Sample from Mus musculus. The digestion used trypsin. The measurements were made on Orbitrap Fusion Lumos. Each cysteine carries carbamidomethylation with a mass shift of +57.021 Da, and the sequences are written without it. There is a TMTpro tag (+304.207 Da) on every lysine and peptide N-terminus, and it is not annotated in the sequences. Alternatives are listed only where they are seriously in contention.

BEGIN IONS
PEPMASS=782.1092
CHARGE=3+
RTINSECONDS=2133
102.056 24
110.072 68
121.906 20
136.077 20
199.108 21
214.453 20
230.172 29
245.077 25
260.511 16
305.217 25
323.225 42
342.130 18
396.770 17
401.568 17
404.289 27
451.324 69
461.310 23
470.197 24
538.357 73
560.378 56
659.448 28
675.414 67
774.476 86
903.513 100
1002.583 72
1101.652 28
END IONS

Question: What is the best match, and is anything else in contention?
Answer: VGVVDEVVPEDQVHSK
P(correct): 98%

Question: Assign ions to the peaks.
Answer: 102.056 imm E, 110.072 imm H, 305.217 intact tag, 404.289 b1, 451.324 y1, 461.310 b2, 538.357 y2, 560.378 b3, 659.448 b4, 675.414 y3, 774.476 b5, 903.513 b6, 1002.583 b7, 1101.652 b8

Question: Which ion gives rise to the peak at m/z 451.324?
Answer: The annotation at m/z 451.324 is y1, which stands for the last residue (K), charge 1+.

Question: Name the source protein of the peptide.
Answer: Enoyl-CoA delta isomerase 1, mitochondrial (Eci1, P42125), residues 207 to 222.

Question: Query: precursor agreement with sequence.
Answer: Calculated m/z: 782.1050; error: +5.4 ppm.